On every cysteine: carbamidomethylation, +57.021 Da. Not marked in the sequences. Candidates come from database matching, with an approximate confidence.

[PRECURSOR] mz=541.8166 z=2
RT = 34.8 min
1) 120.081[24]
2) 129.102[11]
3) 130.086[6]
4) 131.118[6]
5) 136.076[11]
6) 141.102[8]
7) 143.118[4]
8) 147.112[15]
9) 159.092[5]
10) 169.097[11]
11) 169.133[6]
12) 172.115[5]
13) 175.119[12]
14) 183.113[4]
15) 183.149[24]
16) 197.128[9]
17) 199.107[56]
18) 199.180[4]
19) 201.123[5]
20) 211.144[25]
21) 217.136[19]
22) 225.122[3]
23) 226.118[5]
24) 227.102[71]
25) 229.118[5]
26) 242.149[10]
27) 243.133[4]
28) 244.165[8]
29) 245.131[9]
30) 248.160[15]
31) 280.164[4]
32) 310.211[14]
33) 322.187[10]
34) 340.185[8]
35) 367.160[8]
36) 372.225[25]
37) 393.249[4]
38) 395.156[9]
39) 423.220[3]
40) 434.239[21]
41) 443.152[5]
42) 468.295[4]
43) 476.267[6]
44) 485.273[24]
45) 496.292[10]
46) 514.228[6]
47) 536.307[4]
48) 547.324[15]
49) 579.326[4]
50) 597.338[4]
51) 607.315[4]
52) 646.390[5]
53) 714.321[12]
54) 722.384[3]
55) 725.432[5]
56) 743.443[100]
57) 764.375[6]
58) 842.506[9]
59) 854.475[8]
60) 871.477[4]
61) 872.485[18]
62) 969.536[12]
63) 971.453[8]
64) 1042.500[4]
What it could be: {"LPEPVLWTK": 0.99}
Calculated mass: 1081.6172 Da
Bonds covered: 8 of 8
From protein: Cell adhesion molecule 2 (CADM2, Q8N3J6)
Protein's organism: Homo sapiens
Ion assignments:
1) 120.081[24] unknown
2) 129.102[11] y_1-H2O
3) 130.086[6] y_1-NH3
4) 131.118[6] unknown
5) 136.076[11] unknown
6) 141.102[8] unknown
7) 143.118[4] unknown
8) 147.112[15] y_1
9) 159.092[5] immonium W
10) 169.097[11] unknown
11) 169.133[6] internal-PV-CO
12) 172.115[5] unknown
13) 175.119[12] unknown
14) 183.113[4] unknown
15) 183.149[24] a_2
16) 197.128[9] internal-PV
17) 199.107[56] internal-PE-CO
18) 199.180[4] unknown
19) 201.123[5] unknown
20) 211.144[25] b_2
21) 217.136[19] unknown
22) 225.122[3] unknown
23) 226.118[5] unknown
24) 227.102[71] internal-PE
25) 229.118[5] unknown
26) 242.149[10] unknown
27) 243.133[4] unknown
28) 244.165[8] unknown
29) 245.131[9] unknown
30) 248.160[15] y_2
31) 280.164[4] unknown
32) 310.211[14] internal-PVL
33) 322.187[10] unknown
34) 340.185[8] b_3
35) 367.160[8] unknown
36) 372.225[25] y_6^2
37) 393.249[4] unknown
38) 395.156[9] unknown
39) 423.220[3] internal-PEPV
40) 434.239[21] y_3
41) 443.152[5] unknown
42) 468.295[4] unknown
43) 476.267[6] y_8-H2O^2
44) 485.273[24] y_8^2
45) 496.292[10] internal-PVLW
46) 514.228[6] unknown
47) 536.307[4] b_5
48) 547.324[15] y_4
49) 579.326[4] unknown
50) 597.338[4] internal-PVLWT
51) 607.315[4] unknown
52) 646.390[5] y_5
53) 714.321[12] unknown
54) 722.384[3] internal-PEPVLW
55) 725.432[5] y_6-H2O
56) 743.443[100] y_6
57) 764.375[6] unknown
58) 842.506[9] unknown
59) 854.475[8] y_7-H2O
60) 871.477[4] unknown
61) 872.485[18] y_7
62) 969.536[12] y_8
63) 971.453[8] unknown
64) 1042.500[4] unknown

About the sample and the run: Source organism: Homo sapiens. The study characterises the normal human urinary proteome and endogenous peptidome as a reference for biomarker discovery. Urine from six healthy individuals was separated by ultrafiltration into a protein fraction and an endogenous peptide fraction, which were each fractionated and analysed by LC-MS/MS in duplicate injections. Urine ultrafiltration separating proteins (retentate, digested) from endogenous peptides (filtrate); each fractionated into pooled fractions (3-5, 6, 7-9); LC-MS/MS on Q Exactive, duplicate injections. Recorded for this sample: material: urine; clinical group: healthy; extract: protein fraction (ultrafiltration retentate, digested); fraction: fraction 3-5; method: LC-MS/MS, Q Exactive. Fragment ions were generated by HCD.